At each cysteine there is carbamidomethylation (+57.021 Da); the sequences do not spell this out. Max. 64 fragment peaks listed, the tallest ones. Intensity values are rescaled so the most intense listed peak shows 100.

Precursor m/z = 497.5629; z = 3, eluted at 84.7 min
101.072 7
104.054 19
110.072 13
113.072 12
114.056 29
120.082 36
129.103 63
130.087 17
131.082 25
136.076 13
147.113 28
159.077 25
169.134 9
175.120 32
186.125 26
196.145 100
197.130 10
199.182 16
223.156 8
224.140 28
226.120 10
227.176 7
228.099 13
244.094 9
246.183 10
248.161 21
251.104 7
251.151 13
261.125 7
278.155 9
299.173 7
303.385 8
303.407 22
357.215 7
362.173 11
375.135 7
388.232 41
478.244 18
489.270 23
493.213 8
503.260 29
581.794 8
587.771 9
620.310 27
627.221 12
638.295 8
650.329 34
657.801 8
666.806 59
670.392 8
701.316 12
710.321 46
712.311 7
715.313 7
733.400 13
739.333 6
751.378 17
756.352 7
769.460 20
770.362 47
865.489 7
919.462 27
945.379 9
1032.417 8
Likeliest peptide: not identified
Neutral mass: 1489.667 Da

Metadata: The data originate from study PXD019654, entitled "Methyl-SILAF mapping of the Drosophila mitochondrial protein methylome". Taxonomy: Drosophila melanogaster. Protease for the digest: trypsin. Method used for fragmentation: HCD.